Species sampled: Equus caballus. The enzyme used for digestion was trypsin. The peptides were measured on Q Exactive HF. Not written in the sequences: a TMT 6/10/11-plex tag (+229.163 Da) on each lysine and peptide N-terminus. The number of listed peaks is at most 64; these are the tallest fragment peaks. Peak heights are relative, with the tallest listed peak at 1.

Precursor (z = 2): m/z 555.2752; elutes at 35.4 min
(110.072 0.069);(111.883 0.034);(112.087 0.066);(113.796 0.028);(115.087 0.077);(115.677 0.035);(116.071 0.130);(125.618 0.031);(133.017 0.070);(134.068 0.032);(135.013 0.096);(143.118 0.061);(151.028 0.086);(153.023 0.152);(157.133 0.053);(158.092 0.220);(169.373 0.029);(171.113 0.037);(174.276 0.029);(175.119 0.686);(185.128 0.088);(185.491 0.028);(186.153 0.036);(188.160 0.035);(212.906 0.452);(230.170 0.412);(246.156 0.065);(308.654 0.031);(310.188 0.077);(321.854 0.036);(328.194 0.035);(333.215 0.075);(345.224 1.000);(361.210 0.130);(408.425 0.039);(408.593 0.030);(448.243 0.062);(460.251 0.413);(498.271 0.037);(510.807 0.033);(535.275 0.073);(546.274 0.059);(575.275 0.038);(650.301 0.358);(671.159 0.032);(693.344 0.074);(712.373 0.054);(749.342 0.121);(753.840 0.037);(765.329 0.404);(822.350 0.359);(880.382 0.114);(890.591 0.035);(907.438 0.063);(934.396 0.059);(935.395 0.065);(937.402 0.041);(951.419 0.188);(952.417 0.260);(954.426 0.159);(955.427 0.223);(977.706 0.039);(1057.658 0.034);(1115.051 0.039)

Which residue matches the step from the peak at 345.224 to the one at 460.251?
The spacing comes out at 115.027. That corresponds to aspartate (D), residue mass 115.027.

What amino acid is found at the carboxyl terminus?
R, arginine.

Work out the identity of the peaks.
Imm-R-NH3 (112.087) | internal GI-CO (143.118) | y1-NH3 (158.092) | internal GI (171.113) | y1 (175.119) | intact tag (230.170) | y3-NH3 (328.194) | a1 (333.215) | y3 (345.224) | b1 (361.210) | b2 (448.243) | y4 (460.251) | b3 (535.275) | precursor-H2O++ (546.274) | y5 (575.275) | b4 (650.301) | y7 (749.342) | b5 (765.329) | b6 (822.350)

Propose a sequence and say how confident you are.
MSSDDGIR - 0.99

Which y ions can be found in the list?
y1, y3, y4, y5 and y7.